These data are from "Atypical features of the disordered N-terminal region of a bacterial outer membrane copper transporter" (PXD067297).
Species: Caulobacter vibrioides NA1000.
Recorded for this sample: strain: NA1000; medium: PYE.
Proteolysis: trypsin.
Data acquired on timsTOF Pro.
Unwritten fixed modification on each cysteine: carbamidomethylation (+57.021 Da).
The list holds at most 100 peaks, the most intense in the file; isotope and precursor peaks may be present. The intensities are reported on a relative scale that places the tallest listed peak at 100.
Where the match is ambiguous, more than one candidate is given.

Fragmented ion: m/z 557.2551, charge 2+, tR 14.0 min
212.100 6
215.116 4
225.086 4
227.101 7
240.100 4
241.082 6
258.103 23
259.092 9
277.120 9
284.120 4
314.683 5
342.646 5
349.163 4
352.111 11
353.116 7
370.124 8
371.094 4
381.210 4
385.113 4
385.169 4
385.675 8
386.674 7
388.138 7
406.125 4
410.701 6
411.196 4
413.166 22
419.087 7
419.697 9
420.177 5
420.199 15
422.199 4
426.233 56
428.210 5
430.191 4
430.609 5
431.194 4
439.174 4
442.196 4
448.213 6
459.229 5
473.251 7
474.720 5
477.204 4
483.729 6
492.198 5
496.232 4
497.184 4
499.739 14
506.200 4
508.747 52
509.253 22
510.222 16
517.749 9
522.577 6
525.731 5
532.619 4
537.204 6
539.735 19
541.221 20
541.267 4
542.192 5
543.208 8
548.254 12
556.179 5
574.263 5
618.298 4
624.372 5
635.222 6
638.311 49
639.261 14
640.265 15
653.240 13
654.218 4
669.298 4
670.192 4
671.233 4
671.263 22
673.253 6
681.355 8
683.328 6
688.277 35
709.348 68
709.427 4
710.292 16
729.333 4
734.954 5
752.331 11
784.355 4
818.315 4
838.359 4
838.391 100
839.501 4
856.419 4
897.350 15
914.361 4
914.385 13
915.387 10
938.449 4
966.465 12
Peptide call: KAPEPDAEQE
How sure: very high, 99%
Formula: C46H72N12O20
Error: -2.6 ppm
Explained intensity: 44%
Cleavages seen: 6 of 9
Species: Caulobacter vibrioides
Order not fixed by the main ion series: K1-A2, P3-E4, P5-D6
Interpreted peaks: b8+ = 838.391 | b7+ = 709.348 | b4+ = 426.233 | b6+ = 638.311 | y6+ = 688.277 | internal EPDA = 413.166 | internal PDAEQ = 541.221 | internal PEPDA = 510.222 | y8-NH3+ = 897.350 | internal PEPDAE = 639.261 | parent-H2O++ = 548.254 | y2-NH3+ = 259.092 | b8++ = 419.697 | a7+ = 681.355 | y3-NH3+ = 388.138 | internal PE = 227.101 | b9++ = 483.729 | b9-H2O++ = 474.720 | y8+ = 914.361